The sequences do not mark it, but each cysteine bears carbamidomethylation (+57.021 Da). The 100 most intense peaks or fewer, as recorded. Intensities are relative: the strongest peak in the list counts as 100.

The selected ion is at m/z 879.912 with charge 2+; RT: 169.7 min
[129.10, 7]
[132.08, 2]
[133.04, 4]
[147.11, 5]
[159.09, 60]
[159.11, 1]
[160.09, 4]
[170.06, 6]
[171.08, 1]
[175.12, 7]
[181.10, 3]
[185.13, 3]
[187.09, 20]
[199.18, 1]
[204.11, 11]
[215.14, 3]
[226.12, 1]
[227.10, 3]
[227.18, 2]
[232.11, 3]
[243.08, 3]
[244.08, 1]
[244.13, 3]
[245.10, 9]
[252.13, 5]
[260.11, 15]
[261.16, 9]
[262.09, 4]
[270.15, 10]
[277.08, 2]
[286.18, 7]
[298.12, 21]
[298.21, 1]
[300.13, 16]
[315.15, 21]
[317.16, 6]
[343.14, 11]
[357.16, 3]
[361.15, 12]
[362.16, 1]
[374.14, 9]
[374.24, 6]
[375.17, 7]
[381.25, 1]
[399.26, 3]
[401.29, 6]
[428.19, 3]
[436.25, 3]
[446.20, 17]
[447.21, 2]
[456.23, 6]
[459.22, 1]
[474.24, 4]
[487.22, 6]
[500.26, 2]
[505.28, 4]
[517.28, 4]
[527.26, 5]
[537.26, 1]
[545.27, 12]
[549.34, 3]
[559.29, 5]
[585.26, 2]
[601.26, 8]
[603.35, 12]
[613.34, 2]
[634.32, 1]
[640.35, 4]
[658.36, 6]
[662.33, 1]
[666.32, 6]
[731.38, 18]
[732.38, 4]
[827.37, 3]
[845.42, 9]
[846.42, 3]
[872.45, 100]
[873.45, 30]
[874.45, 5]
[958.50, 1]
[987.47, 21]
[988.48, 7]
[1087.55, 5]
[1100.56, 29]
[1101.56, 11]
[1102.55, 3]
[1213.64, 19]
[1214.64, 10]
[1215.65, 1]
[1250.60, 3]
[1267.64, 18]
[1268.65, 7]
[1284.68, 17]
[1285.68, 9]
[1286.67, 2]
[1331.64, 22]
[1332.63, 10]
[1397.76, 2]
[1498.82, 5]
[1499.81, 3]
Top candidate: (ac)-AWQPM(ox)EINPEMLNK - 0.99
Chemical formula: C77H119N19O24S2
Monoisotopic mass: 1757.8117 Da
Explained intensity: 29%
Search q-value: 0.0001
Stretches of unproven order: A1-W2, P4-M5
Ions assigned: 159.09 -> immonium W; 1331.64 -> y11; 1267.64 -> y11-CH4SO; 731.38 -> y6; 300.13 -> b2; 1332.63 -> y11 isotope; 261.16 -> y2; 374.14 -> internal-PM(ox)E; 845.42 -> y7; 601.26 -> internal-PM(ox)EIN; 129.10 -> y1-H2O; 1268.65 -> y11-CH4SO isotope; 666.32 -> y11²⁺; 374.24 -> y3; 487.22 -> internal-PM(ox)EI; 1087.55 -> y9; 147.11 -> y1; 505.28 -> y4; 732.38 -> y6 isotope; 160.09 -> immonium W isotope; 428.19 -> b3; 244.13 -> y2-NH3; 958.50 -> y8; 634.32 -> y5

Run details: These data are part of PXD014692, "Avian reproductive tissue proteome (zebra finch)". The sample originates from Taeniopygia guttata. Sample conditions: run type: fraction series; extract: RIPA buffer protein extract, SDS-PAGE in-gel tryptic digest. The protease here was trypsin. Instrument: Q Exactive, HCD.